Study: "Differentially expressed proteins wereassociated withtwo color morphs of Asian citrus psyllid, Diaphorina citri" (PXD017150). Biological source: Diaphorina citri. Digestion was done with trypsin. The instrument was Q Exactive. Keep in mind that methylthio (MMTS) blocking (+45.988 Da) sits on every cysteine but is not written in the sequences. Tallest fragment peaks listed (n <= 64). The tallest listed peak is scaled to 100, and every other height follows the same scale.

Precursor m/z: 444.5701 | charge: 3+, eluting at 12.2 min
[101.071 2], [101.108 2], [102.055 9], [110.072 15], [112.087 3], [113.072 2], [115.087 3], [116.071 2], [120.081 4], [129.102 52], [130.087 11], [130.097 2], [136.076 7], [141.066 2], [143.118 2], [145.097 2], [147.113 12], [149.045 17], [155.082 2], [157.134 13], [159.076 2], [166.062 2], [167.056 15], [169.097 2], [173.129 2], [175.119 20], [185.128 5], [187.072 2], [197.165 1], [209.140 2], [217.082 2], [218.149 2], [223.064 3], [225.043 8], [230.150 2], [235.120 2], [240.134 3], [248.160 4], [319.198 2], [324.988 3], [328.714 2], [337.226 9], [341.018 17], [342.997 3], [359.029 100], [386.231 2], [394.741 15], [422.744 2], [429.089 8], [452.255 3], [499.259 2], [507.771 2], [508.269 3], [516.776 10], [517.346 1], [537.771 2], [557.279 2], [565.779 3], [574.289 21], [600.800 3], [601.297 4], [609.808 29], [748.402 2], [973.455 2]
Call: LADEDDRLTKR, 0.99
Mods: none
Elemental formula: C54H94N18O21
Precursor mass error: +3.3 ppm
Bonds covered: 8 of 10
Protein: LOW QUALITY PROTEIN: obscurin-like (LOC103507575, A0A3Q0IPJ2)
Location: 767-777
Organism: Diaphorina citri
Measured neutral mass: 1330.688 Da
Order not fixed by the main ion series: L8-K10
Assignments: 175.119 y1 +R | 517.346 y4 +LTK | 337.226 y5++ +R | 394.741 y6++ +D | 452.255 y7++ +D | 516.776 y8++ +E | 574.289 y9++ +D | 609.808 y10++ +A | 185.128 b2 +LA | 328.714 y5-NH3++ | 386.231 y6-NH3++ | 507.771 y8-H2O++ | 565.779 y9-NH3++ | 600.800 y10-H2O++ | 601.297 y10-NH3++ | 157.134 a2 | 101.108 imm(K) | 102.055 imm(E) | 112.087 imm(R-NH3)